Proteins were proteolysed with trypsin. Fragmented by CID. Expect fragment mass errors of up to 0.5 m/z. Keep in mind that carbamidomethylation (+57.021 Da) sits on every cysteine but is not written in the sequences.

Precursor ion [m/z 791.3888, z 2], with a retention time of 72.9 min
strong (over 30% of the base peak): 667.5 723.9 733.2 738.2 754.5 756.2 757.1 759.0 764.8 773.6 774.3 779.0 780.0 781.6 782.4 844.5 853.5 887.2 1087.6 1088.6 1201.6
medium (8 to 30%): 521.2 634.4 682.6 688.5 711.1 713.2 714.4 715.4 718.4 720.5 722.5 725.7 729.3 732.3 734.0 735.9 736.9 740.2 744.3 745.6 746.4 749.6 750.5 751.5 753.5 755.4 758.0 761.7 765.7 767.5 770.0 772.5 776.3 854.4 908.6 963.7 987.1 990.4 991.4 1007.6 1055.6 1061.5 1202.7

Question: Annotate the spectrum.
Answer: 521.2: y4; 634.4: y5 +L; 733.2: y6 +V; 990.4: y8 +QE; 1087.6: y9 +P; 1201.6: y10 +N; 1061.5: b9; 782.4: precursor-H2O++; 1088.6: y9 isotope; 1202.7: y10 isotope

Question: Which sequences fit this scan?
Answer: GCYNPQEVLNFLK (confident)

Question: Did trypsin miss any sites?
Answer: No, none.

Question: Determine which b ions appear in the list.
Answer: b9.